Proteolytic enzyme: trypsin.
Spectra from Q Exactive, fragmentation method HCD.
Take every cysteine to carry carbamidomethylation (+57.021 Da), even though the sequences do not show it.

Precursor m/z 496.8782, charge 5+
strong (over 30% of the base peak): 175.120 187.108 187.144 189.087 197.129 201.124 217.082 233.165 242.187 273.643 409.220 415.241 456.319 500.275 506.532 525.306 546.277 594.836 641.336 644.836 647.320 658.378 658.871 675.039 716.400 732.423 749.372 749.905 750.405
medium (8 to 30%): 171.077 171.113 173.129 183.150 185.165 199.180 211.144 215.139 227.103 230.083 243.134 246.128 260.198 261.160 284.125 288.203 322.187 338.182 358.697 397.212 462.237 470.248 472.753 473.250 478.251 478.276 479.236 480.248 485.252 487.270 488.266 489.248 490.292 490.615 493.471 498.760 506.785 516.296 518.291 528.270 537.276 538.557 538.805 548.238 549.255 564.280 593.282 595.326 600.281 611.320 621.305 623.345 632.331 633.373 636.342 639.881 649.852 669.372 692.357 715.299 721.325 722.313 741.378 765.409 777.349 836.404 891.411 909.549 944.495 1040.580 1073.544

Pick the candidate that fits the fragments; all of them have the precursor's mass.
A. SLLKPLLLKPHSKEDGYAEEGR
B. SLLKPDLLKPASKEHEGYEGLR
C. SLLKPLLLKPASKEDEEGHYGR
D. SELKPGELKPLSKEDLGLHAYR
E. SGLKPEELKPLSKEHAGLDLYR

Best fit: D
For the b and y ions, the match counts are 3 for A, 3 for B, 3 for C, 17 for D and 10 for E.

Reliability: secure, 99%
Labelled peaks:
- y1, 175.120
- y2, 338.182
- y3, 409.220
- y4, 546.277
- y4(2+), 273.643
- y6(2+), 358.697
- y7(2+), 415.241
- y8, 944.495
- y8(2+), 472.753
- y9, 1073.544
- y9(2+), 537.276
- y11(2+), 644.836
- y13(2+), 749.905
- y13(3+), 500.275
- y18(3+), 675.039
- b2, 217.082
- b7, 741.378
- y9-18(2+), 528.270
- a2, 189.087
- precursor-17(5+), 493.471
- int(PGE), 284.125
- int(LHA), 322.187
- int(PGEL), 397.212
- int(LHAY), 485.252
- int(PGELK), 525.306
- y8(2+) isotope, 473.250
- y13(2+) isotope, 750.405